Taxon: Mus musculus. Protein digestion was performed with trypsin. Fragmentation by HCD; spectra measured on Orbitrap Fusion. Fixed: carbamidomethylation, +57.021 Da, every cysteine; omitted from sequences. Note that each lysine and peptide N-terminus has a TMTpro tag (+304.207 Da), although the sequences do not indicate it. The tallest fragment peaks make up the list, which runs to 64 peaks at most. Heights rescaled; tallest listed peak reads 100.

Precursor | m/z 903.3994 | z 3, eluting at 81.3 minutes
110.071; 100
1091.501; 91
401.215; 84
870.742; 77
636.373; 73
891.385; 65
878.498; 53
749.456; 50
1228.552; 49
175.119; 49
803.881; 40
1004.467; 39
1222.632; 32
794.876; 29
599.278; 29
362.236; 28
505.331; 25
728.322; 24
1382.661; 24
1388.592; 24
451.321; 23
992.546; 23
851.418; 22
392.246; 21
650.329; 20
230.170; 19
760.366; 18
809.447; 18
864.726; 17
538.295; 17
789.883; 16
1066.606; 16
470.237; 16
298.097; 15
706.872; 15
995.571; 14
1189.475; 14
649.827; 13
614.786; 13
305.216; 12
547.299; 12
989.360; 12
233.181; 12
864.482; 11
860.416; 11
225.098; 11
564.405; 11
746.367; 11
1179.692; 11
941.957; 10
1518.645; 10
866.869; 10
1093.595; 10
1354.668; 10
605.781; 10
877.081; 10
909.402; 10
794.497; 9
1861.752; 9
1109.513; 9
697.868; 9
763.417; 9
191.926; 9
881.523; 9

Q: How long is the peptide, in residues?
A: A total of 19 residues.

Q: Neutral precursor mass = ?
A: It comes to 2707.176 Da, via (m/z − 1.00728) × 3.

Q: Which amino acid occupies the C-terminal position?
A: It is arginine (R).

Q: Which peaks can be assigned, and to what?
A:
- imm H, 110.071
- y_1, 175.119
- internal HS, 225.098
- internal CH, 298.097
- cleaved tag, 305.216
- b_1, 392.246
- y_3, 401.215
- y_4-H3PO4, 470.237
- b_2, 505.331
- y_5-H3PO4, 599.278
- y_10-H3PO4 2+, 614.786
- b_3, 636.373
- y_6-H3PO4, 728.322
- b_4, 749.456
- b_10 2+, 760.366
- b_11-H2O 2+, 794.876
- b_11 2+, 803.881
- b_12-H2O 2+, 851.418
- b_12 2+, 860.416
- y_14-H3PO4 2+, 866.869
- prec-H3PO4 3+, 870.742
- b_5, 878.498
- y_7-H3PO4, 891.385
- b_13 2+, 941.957
- y_7, 989.360
- b_6, 992.546
- y_8-H3PO4, 1004.467
- y_9-H3PO4, 1091.501
- b_7, 1093.595
- y_9, 1189.475
- b_8, 1222.632
- y_10-H3PO4, 1228.552
- a_9, 1354.668
- b_9, 1382.661
- y_11-H3PO4, 1388.592
- y_15-H3PO4, 1861.752

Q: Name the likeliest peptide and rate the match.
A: SLMLENTECHSIYEES[Phospho]PER
Estimated probability: 99%

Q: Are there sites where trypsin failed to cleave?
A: No missed sites.

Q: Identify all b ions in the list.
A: b1, b2, b3, b4, b5, b6, b7, b8, b9, b10, b11, b12 and b13.

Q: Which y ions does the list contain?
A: y1, y3, y7 and y9.

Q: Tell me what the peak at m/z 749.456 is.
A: m/z: 749.456 | Ion: b_4 | Description: the first 4 residues (SLML), charge 1+